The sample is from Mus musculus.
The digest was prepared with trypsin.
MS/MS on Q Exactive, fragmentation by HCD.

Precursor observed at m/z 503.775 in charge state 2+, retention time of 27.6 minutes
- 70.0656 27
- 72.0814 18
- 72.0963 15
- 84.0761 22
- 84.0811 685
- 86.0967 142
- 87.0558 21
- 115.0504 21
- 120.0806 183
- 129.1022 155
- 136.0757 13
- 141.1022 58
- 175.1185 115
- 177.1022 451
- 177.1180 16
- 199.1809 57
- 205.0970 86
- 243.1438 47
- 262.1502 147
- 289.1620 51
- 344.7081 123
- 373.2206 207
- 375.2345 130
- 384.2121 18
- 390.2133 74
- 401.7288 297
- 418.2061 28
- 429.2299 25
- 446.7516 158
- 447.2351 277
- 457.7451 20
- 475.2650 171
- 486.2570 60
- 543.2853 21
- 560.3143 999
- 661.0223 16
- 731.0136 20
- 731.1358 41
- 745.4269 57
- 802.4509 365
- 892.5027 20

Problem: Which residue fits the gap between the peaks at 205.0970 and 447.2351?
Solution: The residue matching the gap of 242.1381 is lysine (K) with a diglycine remnant of ubiquitin, residue mass 242.1379.

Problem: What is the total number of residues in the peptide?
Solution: 8 amino acid residues.

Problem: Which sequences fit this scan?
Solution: GFK(+114.04)GQLSR
Confidence: 99%

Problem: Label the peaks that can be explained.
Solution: 175.1185 [y1]; 262.1502 [y2]; 375.2345 [y3]; 560.3143 [y5]; 802.4509 [y6]; 401.7288 [y6 2+]; 475.2650 [y7 2+]; 205.0970 [b2]; 447.2351 [b3]; 243.1438 [y4-H2O 2+]; 543.2853 [y5-NH3]; 177.1022 [a2]; 390.2133 [FK(+114.04) internal]; 86.0967 [imm L/I]; 120.0806 [imm F]

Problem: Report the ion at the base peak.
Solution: The peak at m/z 560.3143 is the ion y5, which here means the last 5 residues (GQLSR), charge 1+.